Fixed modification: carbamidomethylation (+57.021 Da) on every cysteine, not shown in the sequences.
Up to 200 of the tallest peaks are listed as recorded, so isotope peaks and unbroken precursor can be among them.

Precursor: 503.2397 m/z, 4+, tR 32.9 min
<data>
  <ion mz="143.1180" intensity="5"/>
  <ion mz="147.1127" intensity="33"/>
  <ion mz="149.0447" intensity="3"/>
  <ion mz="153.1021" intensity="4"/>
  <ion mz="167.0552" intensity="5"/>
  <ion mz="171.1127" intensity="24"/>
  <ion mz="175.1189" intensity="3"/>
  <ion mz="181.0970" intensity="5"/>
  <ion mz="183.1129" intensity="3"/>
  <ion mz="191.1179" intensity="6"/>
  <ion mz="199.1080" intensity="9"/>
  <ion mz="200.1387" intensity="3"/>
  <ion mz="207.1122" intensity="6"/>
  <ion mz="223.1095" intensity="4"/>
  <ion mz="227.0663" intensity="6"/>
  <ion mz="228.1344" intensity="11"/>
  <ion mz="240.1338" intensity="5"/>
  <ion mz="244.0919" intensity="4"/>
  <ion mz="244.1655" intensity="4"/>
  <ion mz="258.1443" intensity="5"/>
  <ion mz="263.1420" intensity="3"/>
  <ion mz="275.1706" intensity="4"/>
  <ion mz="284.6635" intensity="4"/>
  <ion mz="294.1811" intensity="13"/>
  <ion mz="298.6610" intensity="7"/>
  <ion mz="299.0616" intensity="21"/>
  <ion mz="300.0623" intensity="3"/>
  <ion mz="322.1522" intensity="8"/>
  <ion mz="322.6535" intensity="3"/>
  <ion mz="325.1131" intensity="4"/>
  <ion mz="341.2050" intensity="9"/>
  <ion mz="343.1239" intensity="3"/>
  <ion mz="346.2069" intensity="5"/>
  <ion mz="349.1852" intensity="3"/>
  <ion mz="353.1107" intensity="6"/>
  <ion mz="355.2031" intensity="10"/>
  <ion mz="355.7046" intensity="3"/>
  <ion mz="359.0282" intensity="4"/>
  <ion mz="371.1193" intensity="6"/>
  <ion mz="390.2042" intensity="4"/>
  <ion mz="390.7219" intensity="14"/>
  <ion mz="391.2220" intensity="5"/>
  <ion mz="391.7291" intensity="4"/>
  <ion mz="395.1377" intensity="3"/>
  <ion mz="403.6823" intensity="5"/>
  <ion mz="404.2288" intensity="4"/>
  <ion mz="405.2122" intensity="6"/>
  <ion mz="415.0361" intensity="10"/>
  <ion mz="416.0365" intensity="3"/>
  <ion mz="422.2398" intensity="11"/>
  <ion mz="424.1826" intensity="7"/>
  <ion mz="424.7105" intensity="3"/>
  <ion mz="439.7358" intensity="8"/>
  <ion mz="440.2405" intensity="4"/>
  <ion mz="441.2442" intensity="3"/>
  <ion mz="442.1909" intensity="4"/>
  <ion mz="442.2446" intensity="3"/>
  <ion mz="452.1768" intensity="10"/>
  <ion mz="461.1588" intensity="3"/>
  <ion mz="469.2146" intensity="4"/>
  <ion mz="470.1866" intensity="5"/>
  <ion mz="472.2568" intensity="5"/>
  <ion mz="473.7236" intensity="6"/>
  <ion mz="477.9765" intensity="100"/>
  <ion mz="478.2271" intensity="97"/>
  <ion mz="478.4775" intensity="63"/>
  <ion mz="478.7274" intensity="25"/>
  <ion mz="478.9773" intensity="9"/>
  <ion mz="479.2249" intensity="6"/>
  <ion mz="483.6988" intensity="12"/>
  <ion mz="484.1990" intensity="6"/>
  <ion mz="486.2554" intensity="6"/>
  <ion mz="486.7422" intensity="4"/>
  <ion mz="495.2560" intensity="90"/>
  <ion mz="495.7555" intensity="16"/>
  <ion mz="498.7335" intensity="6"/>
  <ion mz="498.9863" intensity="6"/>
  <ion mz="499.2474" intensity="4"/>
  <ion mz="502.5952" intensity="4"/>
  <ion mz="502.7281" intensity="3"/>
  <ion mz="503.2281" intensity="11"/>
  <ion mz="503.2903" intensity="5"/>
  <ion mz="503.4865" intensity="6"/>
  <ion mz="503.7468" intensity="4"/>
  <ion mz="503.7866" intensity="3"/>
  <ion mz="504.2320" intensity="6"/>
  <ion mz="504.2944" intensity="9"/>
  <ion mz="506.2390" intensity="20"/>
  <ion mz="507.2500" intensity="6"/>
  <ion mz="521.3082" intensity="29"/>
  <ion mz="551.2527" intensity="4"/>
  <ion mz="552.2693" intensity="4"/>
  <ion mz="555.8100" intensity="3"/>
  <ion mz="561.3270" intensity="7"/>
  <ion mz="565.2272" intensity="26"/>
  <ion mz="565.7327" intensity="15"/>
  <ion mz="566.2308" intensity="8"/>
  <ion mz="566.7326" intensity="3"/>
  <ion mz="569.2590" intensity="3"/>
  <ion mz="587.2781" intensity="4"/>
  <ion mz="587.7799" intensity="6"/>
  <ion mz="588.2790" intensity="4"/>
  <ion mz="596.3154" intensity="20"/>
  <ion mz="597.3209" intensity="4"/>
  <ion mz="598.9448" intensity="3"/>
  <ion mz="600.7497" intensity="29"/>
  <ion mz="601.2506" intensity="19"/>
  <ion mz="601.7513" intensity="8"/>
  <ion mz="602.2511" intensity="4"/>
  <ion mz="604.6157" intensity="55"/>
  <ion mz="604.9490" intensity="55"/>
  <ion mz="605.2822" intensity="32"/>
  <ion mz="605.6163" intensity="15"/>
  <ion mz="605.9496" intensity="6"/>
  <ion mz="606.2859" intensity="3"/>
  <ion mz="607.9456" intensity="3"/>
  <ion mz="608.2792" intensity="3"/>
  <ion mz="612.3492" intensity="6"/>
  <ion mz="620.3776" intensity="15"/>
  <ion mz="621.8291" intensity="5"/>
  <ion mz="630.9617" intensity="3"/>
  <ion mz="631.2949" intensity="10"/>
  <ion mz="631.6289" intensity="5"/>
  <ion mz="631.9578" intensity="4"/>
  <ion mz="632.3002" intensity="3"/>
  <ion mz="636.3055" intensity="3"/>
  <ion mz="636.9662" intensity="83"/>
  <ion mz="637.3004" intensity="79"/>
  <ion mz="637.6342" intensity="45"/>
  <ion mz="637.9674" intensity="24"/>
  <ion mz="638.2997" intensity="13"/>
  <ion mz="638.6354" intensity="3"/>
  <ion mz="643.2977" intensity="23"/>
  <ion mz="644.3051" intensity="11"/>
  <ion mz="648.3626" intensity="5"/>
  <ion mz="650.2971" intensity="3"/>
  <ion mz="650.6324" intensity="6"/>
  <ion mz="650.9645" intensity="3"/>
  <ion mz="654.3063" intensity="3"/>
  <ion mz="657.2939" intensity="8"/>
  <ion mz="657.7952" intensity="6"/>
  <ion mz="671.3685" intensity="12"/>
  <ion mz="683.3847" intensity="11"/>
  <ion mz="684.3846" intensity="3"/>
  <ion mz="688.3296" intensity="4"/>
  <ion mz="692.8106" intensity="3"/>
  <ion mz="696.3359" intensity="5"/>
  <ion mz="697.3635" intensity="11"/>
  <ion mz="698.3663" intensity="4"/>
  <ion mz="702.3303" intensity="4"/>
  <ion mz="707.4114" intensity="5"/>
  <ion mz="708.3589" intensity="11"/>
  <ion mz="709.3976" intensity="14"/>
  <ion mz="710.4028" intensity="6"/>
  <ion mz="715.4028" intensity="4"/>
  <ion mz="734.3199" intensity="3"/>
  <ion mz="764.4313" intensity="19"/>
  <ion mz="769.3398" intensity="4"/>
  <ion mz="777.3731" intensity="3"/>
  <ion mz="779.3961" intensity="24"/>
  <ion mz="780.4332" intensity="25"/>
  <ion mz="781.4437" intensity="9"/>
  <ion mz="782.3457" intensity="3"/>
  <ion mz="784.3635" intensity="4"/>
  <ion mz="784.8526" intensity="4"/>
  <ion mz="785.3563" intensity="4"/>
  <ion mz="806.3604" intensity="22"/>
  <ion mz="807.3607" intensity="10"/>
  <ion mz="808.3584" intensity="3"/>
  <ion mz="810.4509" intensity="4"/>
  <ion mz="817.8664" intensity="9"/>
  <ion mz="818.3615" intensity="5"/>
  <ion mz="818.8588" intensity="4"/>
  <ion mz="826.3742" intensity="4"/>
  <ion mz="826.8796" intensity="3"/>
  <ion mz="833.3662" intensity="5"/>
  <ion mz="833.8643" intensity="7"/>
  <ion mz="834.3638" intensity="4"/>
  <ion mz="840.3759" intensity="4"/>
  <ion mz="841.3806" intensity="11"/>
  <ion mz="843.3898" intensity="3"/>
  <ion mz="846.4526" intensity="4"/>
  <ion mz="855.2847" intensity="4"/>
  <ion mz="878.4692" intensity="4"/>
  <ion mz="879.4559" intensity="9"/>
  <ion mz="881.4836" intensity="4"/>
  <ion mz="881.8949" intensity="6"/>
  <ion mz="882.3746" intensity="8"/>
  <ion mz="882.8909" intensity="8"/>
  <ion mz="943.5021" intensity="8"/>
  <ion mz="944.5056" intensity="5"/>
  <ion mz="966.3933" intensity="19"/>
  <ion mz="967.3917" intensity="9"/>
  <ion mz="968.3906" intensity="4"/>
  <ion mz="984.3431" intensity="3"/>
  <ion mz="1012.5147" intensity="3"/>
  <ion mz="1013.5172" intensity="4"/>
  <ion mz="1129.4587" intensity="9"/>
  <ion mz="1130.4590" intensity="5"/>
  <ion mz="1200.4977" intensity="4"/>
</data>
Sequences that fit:
1) TPSRPSALAYCYHCAQK, 99%
Intensity explained: 54%; Protein match: Zinc finger CCHC domain-containing protein 7 (ZCCHC7, Q8N3Z6); Position in protein: 340-356; Species: Homo sapiens; Order not fixed by the main ion series: S3-R4, P5-S6
Fragment assignments: 147.1127 y1, 171.1127 a2, 181.0970 b2-18, 199.1080 b2, 258.1443 a3, 275.1706 y2, 322.1522 y5^2+, 322.6535 y5^2+ isotope, 346.2069 y3, 349.1852 b7^2+, 395.1377 AYC internal, 403.6823 y6^2+, 461.1588 CYH internal, 477.9765 y16^4+, 478.2271 y16^4+ isotope, 478.4775 y16^4+ 2nd isotope, 478.7274 y16^4+ 3rd isotope, 483.6988 y7^2+, 484.1990 y7^2+ isotope, 498.7335 prec-18^4+, 498.9863 prec-17^4+, 506.2390 y4, 565.2272 y8^2+, 565.7327 y8^2+ isotope, 566.2308 y8^2+ 2nd isotope, 566.7326 y8^2+ 3rd isotope, 596.3154 PSRPSA internal, 597.3209 PSRPSA internal isotope, 600.7497 y9^2+, 601.2506 y9^2+ isotope, 601.7513 y9^2+ 2nd isotope, 602.2511 y9^2+ 3rd isotope, 604.6157 y15^3+, 604.9490 y15^3+ isotope, 605.2822 y15^3+ 2nd isotope, 605.6163 y15^3+ 3rd isotope, 636.9662 y16^3+, 637.3004 y16^3+ isotope, 637.6342 y16^3+ 2nd isotope, 637.9674 y16^3+ 3rd isotope, 643.2977 y5, 644.3051 y5 isotope, 657.2939 y10^2+, 657.7952 y10^2+ isotope, 692.8106 y11^2+, 697.3635 b7, 698.3663 b7 isotope, 784.8526 y13^2+, 785.3563 y13^2+ isotope, 806.3604 y6, 807.3607 y6 isotope, 808.3584 y6 2nd isotope, 810.4509 b8, 881.4836 b9, 966.3933 y7, 967.3917 y7 isotope, 968.3906 y7 2nd isotope, 1129.4587 y8, 1130.4590 y8 isotope, 1200.4977 y9

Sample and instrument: This one is from Homo sapiens. Sample details: strain: U2OS; treatment: hydroxyurea; time: 2 h; extract: His10-SUMO-2 conjugate purification (denaturing). Cleavage enzyme: trypsin. Ions fragmented via HCD.